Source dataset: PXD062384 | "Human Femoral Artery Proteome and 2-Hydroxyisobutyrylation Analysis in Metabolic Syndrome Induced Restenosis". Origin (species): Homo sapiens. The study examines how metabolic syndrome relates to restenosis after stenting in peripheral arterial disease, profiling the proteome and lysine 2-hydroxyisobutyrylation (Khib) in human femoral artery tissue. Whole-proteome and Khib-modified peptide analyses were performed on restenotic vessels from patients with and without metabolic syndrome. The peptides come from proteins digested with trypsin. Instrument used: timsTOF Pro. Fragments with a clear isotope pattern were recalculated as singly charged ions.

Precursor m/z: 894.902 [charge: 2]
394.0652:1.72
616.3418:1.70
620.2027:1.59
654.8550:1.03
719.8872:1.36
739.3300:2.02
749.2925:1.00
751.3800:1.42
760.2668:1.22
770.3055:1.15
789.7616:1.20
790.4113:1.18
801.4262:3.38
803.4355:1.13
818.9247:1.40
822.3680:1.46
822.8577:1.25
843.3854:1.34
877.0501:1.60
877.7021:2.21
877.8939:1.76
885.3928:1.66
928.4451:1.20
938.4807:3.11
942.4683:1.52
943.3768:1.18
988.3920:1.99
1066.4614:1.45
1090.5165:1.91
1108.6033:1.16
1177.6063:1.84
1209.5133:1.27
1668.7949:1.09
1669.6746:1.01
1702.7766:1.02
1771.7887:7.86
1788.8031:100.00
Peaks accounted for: [(616.34, "y5"), (801.43, "y7 +GQ"), (938.48, "y8 +H"), (1108.60, "y10 +GL"), (654.86, "y12++ +LS"), (988.39, "b8"), (1177.61, "y11-H2O"), (1788.80, "parent")]
Sequence: C[Cysteinyl]EELSGLHGQLQEAR
Confidence in the match: low, 40%
Precursor neutral mass: 1787.789 Da